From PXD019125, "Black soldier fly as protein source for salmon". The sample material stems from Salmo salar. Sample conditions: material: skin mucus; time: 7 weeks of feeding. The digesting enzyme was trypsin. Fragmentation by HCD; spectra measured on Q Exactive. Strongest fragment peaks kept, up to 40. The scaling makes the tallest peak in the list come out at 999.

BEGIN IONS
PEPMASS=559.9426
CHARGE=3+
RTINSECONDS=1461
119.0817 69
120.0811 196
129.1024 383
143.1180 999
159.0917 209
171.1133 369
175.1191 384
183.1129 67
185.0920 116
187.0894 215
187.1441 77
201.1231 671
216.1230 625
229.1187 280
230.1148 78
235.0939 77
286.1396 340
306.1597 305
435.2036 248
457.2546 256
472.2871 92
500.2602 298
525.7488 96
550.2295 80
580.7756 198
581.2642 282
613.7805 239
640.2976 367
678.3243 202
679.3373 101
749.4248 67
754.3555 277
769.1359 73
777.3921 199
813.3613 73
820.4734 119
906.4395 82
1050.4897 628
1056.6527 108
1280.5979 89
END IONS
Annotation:
143.1180: a2+
171.1133: b2+
175.1191: y1+
201.1231: int DI-CO
229.1187: int DI
230.1148: int TQ
286.1396: b3+
306.1597: y2+
435.2036: y3+
525.7488: y9++
550.2295: y4+
580.7756: y10-H2O++
581.2642: y10-NH3++
640.2976: y11++
678.3243: y5+
754.3555: y13++
777.3921: y6+
906.4395: y7+
1050.4897: y9+
Best hit: AVDITQGSEVKDEMR [very high]
Formula: C68H116N20O27S | Calculated monoisotopic mass: 1676.8039 Da | Precursor mass error: +1.2 ppm | Intensity explained: 63% | Backbone bonds with an ion: 11 of 14 | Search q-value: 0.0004 | Neutral mass: 1676.806 Da | Order not fixed by the main ion series: A1-V2, T5-Q6, G7-S8